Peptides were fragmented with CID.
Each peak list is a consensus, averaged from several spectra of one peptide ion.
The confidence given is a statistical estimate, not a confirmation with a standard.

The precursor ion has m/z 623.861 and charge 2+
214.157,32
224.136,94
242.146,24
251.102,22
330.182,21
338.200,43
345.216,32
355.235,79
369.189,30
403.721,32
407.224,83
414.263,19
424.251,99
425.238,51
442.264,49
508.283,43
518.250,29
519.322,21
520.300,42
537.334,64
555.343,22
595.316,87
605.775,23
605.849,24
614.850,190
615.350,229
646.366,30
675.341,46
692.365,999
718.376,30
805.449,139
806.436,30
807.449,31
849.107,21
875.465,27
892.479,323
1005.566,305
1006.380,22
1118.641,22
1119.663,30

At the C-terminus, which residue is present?
It is arginine (R).

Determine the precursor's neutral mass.
Take the m/z, subtract 1.00728, multiply what remains by 2, and you get 1245.707 Da.

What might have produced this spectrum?
1. QLLSIPSYVAR (confidence 99%)

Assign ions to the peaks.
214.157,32 [a2]
224.136,94 [b2-H2O]
242.146,24 [b2]
251.102,22 [SY internal]
330.182,21 [unknown]
338.200,43 [b3-NH3]
345.216,32 [y3]
355.235,79 [b3]
369.189,30 [unknown]
403.721,32 [unknown]
407.224,83 [unknown]
414.263,19 [a4]
424.251,99 [b4-H2O]
425.238,51 [b4-NH3]
442.264,49 [b4]
508.283,43 [y4]
518.250,29 [PSYVA internal]
519.322,21 [unknown]
520.300,42 [unknown]
537.334,64 [b5-H2O]
555.343,22 [b5]
595.316,87 [y5]
605.775,23 [unknown]
605.849,24 [unknown]
614.850,190 [p-H2O++]
615.350,229 [p-NH3++]
646.366,30 [unknown]
675.341,46 [y6-NH3]
692.365,999 [y6]
718.376,30 [unknown]
805.449,139 [y7]
806.436,30 [unknown]
807.449,31 [unknown]
849.107,21 [unknown]
875.465,27 [y8-NH3]
892.479,323 [y8]
1005.566,305 [y9]
1006.380,22 [unknown]
1118.641,22 [y10]
1119.663,30 [y10 iso1]

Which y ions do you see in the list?
y3, y4, y5, y6, y7, y8, y9 and y10.

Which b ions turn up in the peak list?
b2, b3, b4 and b5.

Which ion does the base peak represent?
Ion: y6. m/z: 692.365. Corresponds to the last 6 residues (PSYVAR), charge 1+.

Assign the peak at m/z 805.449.
m/z 805.449 is due to y7, that is, the last 7 residues (IPSYVAR), charge 1+.